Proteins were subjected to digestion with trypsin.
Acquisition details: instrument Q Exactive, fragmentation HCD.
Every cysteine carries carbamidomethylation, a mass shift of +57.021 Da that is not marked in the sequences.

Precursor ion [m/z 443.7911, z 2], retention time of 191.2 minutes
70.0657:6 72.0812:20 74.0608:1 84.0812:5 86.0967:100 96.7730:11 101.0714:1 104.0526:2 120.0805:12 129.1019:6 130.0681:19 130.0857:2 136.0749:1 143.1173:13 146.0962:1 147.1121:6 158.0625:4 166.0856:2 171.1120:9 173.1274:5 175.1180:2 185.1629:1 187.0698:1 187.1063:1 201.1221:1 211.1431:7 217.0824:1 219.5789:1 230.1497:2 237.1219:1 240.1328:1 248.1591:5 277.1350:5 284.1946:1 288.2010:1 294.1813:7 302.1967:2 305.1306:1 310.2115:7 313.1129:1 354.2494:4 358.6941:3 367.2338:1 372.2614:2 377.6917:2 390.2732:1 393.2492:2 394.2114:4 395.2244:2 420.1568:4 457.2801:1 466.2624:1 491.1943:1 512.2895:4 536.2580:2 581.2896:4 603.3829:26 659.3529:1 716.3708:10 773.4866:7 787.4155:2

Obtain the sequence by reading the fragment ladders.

From precursor m/z 443.7911 and charge 2+, the neutral mass comes to 885.568 Da.

The y ions, taken from the C-terminus, build up from water plus a proton (19.018):
y1 147.1121: +128.0943 = K
y2 294.1813: +147.0692 = F
y3 393.2492: +99.0679 = V
y5 603.3829: +210.1337 = a gap that fits L/I + P (order open)
y7 773.4866: +170.1037 = a gap that fits A + V, or G + L/I (order open)
Spacing between the final y ion and MH+: 113.09 = L/I

b series, read from the N-terminus, starting from a proton (1.007):
b2 171.1120: +170.1047 = a gap that fits A + V, or G + L/I (order open)
b3 284.1946: +113.0826 = L/I

Across the two ladders, b 171.1120 to the complement of y 773.4866: 57.02 = G

Sequence with mass gaps: LGL(210.1337 Da)VFK. Mass does not tell L from I, so L stands for either.

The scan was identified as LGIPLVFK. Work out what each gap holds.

The gap of 210.1337 is PL, calculated 210.137.
The whole peptide comes to 885.569 Da, against 885.568 measured.

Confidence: very strong
Interpreted peaks: immonium L/I at 86.0967 | y5 at 603.3829 | immonium V at 72.0812 | a2 at 143.1173 | immonium F at 120.0805 | b2 at 171.1120 | int(IP) at 211.1431 | int(PLV) at 310.2115 | y2 at 294.1813 | y7 at 773.4866 | y1-H2O at 129.1019 | y1 at 147.1121 | immonium P at 70.0657 | immonium K-NH3 at 84.0812 | y3 at 393.2492 | y5(2+) at 302.1967 | y1-NH3 at 130.0857 | int(PLVF) at 457.2801 | b3 at 284.1946